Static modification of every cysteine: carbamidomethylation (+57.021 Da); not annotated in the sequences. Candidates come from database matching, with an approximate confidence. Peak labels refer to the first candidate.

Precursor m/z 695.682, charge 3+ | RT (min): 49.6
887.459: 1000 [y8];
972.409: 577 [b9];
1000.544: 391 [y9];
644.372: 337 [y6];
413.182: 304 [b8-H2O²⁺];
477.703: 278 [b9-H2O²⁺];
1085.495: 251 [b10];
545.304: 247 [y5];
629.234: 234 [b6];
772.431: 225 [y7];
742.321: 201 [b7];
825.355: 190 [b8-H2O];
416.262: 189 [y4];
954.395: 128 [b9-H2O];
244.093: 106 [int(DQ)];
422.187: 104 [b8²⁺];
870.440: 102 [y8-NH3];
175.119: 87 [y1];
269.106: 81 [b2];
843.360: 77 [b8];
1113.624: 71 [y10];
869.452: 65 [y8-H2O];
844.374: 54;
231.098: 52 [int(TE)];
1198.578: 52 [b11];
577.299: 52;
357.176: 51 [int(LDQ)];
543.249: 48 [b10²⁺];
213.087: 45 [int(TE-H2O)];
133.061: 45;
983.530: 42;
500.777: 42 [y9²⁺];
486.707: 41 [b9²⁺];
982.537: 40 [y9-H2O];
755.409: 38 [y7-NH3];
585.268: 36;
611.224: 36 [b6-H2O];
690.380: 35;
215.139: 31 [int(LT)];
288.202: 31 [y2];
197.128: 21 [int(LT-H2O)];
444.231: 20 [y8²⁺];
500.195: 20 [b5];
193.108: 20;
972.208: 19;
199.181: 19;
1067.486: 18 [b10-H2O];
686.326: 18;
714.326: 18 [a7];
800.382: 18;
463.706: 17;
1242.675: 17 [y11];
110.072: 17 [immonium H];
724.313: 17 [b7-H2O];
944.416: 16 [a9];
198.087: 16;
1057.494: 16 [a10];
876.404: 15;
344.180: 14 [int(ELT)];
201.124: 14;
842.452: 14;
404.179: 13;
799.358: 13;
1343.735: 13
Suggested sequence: HMSGSELTELLDQVEGAIR 99%
Chemical formula: C87H145N25O32S; Explained intensity: 93%; Bond coverage: 14 of 18; From protein: Fasciculation and elongation protein zeta-1 (FEZ1, Q99689); Residues: 226-244; Organism: Homo sapiens; Residues whose order the peaks leave open: H1-M2, S3-S5, G16-A17

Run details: The sample is from Homo sapiens. Digestion of the proteins employed trypsin. Fragmentation | HCD.